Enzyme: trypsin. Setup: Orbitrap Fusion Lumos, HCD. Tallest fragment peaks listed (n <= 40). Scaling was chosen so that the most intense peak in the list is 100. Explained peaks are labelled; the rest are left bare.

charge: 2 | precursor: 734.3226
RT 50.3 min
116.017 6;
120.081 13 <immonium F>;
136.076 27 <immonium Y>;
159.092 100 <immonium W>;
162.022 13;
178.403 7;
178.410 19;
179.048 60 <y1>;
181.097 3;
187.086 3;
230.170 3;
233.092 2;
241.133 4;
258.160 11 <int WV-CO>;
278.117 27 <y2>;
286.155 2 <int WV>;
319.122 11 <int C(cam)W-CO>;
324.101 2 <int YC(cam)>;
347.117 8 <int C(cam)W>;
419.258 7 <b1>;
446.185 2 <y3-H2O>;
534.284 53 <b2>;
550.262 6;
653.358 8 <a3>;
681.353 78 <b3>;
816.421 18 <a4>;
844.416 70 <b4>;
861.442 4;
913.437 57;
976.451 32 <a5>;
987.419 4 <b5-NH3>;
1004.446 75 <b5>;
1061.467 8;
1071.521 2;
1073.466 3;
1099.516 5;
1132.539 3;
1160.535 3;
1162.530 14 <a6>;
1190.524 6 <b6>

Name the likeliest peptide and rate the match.
1. (tmtpro)-NDFYC(cam)WVC(cam), probability 99%